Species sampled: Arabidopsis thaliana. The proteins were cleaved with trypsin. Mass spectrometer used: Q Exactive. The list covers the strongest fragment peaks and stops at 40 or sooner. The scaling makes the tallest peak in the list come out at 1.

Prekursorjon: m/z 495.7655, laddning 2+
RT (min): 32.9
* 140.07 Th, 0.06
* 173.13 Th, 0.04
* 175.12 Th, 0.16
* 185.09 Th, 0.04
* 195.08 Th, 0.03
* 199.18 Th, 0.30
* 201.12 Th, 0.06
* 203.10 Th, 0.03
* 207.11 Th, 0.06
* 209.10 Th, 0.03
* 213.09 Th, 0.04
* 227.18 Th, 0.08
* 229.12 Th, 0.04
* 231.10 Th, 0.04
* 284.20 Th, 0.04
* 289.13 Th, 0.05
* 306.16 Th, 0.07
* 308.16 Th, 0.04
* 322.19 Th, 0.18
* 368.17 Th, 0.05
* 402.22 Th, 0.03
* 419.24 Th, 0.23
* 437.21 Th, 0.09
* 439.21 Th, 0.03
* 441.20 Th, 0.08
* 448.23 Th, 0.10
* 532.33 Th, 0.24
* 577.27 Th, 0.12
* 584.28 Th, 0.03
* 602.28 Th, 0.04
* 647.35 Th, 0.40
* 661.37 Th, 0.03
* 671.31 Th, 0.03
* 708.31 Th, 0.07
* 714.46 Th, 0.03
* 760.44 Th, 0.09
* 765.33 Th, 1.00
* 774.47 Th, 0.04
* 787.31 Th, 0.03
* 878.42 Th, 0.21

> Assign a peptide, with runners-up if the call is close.
ETIDILMR (very strong, 99%)

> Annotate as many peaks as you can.
175.12  y1
203.10  a2
213.09  b2-18
231.10  b2
289.13  y2-17
306.16  y2
402.22  y3-17
419.24  y3
441.20  b4-18
532.33  y4
647.35  y5
760.44  y6

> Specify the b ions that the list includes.
b2.